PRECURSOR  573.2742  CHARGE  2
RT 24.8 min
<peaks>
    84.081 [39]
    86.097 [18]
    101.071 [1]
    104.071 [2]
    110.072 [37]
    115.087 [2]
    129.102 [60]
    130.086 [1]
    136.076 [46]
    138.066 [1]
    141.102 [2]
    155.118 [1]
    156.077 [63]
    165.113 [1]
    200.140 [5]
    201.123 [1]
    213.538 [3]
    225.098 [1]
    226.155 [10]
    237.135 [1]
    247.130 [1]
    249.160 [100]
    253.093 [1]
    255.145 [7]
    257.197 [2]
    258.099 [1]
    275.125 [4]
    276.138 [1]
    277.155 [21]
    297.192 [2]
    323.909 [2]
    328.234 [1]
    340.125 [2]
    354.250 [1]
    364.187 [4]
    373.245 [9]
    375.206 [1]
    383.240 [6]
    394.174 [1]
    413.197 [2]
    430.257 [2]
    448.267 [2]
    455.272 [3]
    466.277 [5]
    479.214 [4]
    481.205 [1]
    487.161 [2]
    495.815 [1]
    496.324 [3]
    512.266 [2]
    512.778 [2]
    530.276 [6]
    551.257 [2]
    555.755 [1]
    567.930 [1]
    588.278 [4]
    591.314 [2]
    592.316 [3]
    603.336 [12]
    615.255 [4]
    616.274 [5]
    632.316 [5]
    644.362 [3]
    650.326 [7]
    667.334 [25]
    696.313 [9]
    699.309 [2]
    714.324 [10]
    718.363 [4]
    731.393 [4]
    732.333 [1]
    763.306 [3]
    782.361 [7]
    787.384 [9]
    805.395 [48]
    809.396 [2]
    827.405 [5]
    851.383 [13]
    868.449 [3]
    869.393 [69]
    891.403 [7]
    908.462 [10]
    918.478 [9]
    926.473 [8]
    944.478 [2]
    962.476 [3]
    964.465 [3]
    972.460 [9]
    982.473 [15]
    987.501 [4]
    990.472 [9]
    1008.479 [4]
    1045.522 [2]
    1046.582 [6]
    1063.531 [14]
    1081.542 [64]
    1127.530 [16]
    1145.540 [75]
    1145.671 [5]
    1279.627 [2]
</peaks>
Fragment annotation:
y1	156.077
y2	255.145
y3	383.240
y4	530.276
y5	667.334
y6	782.361
y7	869.393
y8	982.473
b2	277.155
b3	364.187
b4	479.214
b5	616.274
b6	763.306
b7	891.403
b8	990.472
y1-H2O	138.066
y2-H2O	237.135
y4-CH4SO	466.277
y4-H2O	512.266
y5-CH4SO	603.336
y6-CH4SO	718.363
y7-CH4SO	805.395
y7-H2O	851.383
y8-CH4SO	918.478
y8-H2O	964.465
b6-CH4SO	699.309
b7-CH4SO	827.405
b8-CH4SO	926.473
b8-H2O	972.460
a2	249.160
a5	588.278
a8	962.476
parent	1145.540
internal-IS	201.123
internal-DH-CO	225.098
internal-DH	253.093
internal-M[Oxidation]K	276.138
internal-SDH	340.125
internal-M[Oxidation]KV	375.206
internal-HM[Oxidation]K	413.197
internal-SDHM[Oxidation]	487.161
immonium K-NH3	84.081
immonium L/I	86.097
immonium H	110.072
immonium Y	136.076
Shortlist:
- YISDHM[Oxidation]KVH: almost certain
Chemical formula: C50H76N14O15S; Share of listed intensity explained: 68%; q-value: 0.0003; Source protein: Myc-associated zinc finger protein (MAZ, P56270); Position in protein: 405-413; Organism: Homo sapiens; Residues the ladder does not order: none

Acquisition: The study covers Homo sapiens and Human immunodeficiency virus 1. Protease: none. For these measurements the instrument was Q Exactive HF.